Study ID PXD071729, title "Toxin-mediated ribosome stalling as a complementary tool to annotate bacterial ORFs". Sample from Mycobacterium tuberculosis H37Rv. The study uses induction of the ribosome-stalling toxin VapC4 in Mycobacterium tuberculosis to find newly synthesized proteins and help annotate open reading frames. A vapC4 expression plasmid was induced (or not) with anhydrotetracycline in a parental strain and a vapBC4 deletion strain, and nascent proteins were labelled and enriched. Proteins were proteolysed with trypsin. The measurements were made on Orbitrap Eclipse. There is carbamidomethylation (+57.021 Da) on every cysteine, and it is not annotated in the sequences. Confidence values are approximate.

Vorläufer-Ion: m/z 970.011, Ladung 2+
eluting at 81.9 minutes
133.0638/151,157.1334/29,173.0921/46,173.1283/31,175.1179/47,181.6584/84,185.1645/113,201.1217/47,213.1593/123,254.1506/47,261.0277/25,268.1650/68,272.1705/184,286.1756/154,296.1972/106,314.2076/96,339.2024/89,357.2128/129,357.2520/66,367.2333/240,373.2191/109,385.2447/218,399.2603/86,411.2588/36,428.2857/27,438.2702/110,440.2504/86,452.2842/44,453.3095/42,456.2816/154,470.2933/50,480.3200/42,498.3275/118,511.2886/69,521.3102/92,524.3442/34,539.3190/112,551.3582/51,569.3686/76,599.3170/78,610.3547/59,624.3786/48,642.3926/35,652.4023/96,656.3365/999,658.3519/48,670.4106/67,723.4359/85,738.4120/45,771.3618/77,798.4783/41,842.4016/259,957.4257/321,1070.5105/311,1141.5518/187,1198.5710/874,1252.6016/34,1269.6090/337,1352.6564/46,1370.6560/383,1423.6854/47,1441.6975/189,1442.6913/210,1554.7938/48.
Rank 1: IVTALATAGAIDADGPETPR (prob. 0.99)
Modified residues: none; Elemental formula: C83H139N23O30; Bond coverage: 17 of 19; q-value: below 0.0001; Protein: Aminopeptidase N (pepN, L7N655); Position in protein: 697-716; Protein's organism: Mycobacterium tuberculosis; Neutral mass: 1938.007 Da; Order not shown by the fragments: I1-V2, P16-E17
Labelled peaks: {"internal TA": 173.0921, "internal VT-CO": 173.1283, "y1": 175.1179, "a2": 185.1645, "internal VT": 201.1217, "b2": 213.1593, "internal TAL-H2O": 268.1650, "y2": 272.1705, "internal TAL": 286.1756, "b3-H2O": 296.1972, "b3": 314.2076, "internal TALA": 357.2128, "a4": 357.2520, "b4-H2O": 367.2333, "y3": 373.2191, "b4": 385.2447, "b5-H2O": 480.3200, "b5": 498.3275, "b6-H2O": 551.3582, "b6": 569.3686, "y5": 599.3170, "b7-H2O": 652.4023, "y6": 656.3365, "b7": 670.4106, "b8-H2O": 723.4359, "y7": 771.3618, "b9": 798.4783, "y8": 842.4016, "y9": 957.4257, "y10": 1070.5105, "y11": 1141.5518, "y12": 1198.5710, "y13": 1269.6090, "y14-H2O": 1352.6564, "y14": 1370.6560, "y15-H2O": 1423.6854, "y15": 1441.6975, "y15 13C": 1442.6913, "y16": 1554.7938}